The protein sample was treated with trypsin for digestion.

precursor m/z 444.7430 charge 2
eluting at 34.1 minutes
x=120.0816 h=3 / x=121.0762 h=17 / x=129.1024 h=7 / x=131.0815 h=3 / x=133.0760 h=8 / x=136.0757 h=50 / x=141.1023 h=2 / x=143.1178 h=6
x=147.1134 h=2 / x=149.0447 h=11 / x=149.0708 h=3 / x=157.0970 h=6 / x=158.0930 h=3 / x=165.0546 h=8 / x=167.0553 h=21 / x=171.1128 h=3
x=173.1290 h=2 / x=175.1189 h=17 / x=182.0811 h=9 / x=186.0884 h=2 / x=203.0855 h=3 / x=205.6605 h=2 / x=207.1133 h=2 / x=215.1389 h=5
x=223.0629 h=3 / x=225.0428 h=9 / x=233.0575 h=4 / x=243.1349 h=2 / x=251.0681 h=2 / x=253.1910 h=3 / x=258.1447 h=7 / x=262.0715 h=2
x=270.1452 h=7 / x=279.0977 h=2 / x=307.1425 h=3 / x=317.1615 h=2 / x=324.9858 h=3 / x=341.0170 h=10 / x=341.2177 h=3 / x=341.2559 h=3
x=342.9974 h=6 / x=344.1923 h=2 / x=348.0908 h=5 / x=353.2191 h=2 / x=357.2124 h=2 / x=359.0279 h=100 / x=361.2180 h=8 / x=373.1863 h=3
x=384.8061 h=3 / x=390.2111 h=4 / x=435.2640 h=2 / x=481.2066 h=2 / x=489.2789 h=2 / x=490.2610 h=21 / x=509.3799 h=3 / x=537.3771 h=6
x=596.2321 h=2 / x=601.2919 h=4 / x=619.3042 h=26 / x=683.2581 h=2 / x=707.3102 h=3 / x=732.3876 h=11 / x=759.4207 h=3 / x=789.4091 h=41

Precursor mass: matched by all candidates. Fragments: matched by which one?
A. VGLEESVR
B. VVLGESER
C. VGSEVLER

VGLEESVR, option A. Counting the matched b and y ions gives 7 for A, 2 for B and 4 for C.

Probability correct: 99%
Ion assignments:
789.41 y7
619.30 y5
490.26 y4
175.12 y1
732.39 y6
361.22 y3
129.10 a2
157.10 b2
601.29 y5-H2O
158.09 y1-NH3
344.19 y3-NH3